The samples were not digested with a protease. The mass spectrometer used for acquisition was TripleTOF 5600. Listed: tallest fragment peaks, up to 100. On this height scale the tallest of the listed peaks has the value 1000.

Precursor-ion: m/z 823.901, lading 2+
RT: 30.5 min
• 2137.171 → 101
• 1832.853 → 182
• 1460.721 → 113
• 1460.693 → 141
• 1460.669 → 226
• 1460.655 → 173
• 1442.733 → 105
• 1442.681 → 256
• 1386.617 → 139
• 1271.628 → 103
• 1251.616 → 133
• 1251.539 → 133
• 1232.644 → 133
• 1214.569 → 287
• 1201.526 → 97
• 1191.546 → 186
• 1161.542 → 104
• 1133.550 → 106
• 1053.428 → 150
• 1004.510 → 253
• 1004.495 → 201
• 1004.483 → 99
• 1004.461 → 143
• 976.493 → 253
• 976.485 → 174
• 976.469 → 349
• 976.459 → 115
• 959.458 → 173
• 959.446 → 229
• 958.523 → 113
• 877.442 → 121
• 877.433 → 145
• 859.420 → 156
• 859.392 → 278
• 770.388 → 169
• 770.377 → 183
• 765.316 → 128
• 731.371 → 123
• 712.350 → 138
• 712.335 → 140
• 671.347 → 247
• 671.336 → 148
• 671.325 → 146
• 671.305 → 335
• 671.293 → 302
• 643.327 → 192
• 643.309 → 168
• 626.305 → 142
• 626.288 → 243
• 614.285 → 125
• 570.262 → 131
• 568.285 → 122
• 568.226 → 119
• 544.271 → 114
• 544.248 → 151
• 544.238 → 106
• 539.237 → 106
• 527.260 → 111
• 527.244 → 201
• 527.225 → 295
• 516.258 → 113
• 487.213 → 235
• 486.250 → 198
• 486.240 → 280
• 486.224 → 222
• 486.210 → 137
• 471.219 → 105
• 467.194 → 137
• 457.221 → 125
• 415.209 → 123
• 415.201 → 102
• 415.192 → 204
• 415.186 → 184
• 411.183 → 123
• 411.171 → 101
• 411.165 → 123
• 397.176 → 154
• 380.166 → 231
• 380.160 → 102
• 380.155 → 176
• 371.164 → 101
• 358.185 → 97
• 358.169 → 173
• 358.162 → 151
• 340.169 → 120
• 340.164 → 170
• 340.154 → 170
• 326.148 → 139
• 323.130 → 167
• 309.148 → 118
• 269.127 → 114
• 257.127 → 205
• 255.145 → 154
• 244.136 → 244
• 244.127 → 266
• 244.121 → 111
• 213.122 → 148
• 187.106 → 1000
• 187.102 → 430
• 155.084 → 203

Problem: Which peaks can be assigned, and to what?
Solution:
y2 +PA	187.106
y3 +G	244.127
y5 +GG	358.169
y6 +G	415.192
y7 +A	486.224
y8 +Q	614.285
y9 +G	671.305
y10 +V	770.377
y12 +SF	1004.483
b2 +GP	155.084
b5 +GAN	397.176
b6 +F	544.248
b7 +V	643.327
b9 +SF	877.433
b10 +V	976.485
b12 +GQ	1161.542
b17	1460.693
b5-17	380.155
b6-17	527.225
b7-17	626.288
b8-18	712.335
b9-18	859.420
b10-17	959.458
b13-18	1214.569
b14-18	1271.628
b16-17	1386.617
b17-18	1442.681

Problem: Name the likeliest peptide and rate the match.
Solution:
- GPGANFVSFVGQAGGGGPA (confidence 99%)

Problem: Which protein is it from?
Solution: Golgi apparatus protein 1 (GLG1, Q92896), residues 41 to 59.

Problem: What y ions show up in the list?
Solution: y2, y3, y5, y6, y7, y8, y9, y10 and y12.

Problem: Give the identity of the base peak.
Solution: The ion observed at m/z 187.106 is y2. It represents the last 2 residues (PA), charge 1+.

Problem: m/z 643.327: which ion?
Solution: m/z 643.327 is labelled b7, which refers to the first 7 residues (GPGANFV), charge 1+.